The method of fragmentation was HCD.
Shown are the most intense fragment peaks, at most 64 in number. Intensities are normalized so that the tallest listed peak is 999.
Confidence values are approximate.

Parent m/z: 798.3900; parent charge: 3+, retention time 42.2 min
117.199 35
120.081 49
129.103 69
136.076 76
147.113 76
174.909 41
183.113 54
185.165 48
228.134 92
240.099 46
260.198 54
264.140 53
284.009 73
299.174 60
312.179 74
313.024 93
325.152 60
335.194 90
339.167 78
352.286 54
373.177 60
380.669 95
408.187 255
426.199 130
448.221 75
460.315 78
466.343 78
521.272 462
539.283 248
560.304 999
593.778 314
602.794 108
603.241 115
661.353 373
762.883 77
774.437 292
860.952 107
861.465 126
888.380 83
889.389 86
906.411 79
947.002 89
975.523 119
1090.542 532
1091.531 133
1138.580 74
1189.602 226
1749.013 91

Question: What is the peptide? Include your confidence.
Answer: QVDNYGTQLNAVN(deam)NSLTPQSTK
Assignment confidence: 0.90
Next best: QVDNYGTQLNAVNN(deam)SLTPQSTK (0.10)

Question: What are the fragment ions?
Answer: y(1)-H2O (129.103) | imm Y (136.076) | y(1) (147.113) | b(2) (228.134) | int LNA (299.174) | b(3)-H2O (325.152) | y(3) (335.194) | y(5) (560.304) | b(5)-NH3 (603.241) | y(6) (661.353) | y(7) (774.437) | y(8) (861.465) | b(8)-H2O (888.380) | b(8)-H2O isotope (889.389) | b(8) (906.411) | y(9) (975.523) | y(10) (1090.542) | y(11) (1189.602)

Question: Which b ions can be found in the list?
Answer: b2 and b8.